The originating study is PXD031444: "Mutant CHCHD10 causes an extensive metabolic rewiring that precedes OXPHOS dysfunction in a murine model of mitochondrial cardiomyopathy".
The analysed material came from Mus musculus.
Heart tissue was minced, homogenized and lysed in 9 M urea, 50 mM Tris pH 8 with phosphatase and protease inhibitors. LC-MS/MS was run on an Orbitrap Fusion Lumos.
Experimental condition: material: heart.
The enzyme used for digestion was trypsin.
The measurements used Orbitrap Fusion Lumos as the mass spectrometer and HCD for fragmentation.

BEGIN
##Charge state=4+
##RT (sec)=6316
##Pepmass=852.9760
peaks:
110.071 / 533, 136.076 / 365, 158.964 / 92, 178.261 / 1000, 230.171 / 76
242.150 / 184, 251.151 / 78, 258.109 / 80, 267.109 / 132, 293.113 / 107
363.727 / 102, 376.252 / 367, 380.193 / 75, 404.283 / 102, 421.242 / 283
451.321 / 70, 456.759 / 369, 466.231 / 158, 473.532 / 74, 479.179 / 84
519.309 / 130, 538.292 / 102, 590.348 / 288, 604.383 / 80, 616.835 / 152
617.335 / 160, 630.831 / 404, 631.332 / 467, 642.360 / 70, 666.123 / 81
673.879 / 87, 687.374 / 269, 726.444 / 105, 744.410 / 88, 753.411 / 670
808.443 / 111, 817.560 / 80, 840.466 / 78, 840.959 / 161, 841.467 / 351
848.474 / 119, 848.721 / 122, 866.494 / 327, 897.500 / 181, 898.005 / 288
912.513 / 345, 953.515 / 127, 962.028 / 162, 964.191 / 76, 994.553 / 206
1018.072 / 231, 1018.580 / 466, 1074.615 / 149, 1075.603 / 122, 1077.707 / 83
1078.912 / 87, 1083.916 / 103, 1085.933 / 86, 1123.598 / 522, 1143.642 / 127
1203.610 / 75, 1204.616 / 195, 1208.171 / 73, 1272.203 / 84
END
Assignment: [TMTpro]-VDAYIQEHLLQISEEEEFLK[TMTpro]LPR via the M+1 peak
Estimated probability: 85%
Monoisotopic mass: 3406.8634 Da; Share of listed intensity explained: 52%; From protein: Influenza virus NS1A-binding protein homolog (Ivns1abp, Q920Q8); Residues whose order the peaks leave open: L10-Q11, S13-E17, F18-L19, K20-R23
Peak identities: y4 at 817.56 | y6 at 1077.71 | y11++ at 840.96 | y12++ at 897.50 | y14++ at 1018.07 | y15++ at 1074.62 | b1 at 404.28 | b2 at 519.31 | b3 at 590.35 | b4 at 753.41 | b5 at 866.49 | b6 at 994.55 | b7 at 1123.60 | b8++ at 630.83 | b9++ at 687.37 | prec-NH3++++ at 848.47 | int(EHL) at 380.19 | Imm-H at 110.07 | Imm-Y at 136.08 | b8++ iso1 at 631.33 | y11++ iso1 at 841.47 | prec-NH3++++ iso1 at 848.72 | y12++ iso1 at 898.01 | y14++ iso1 at 1018.58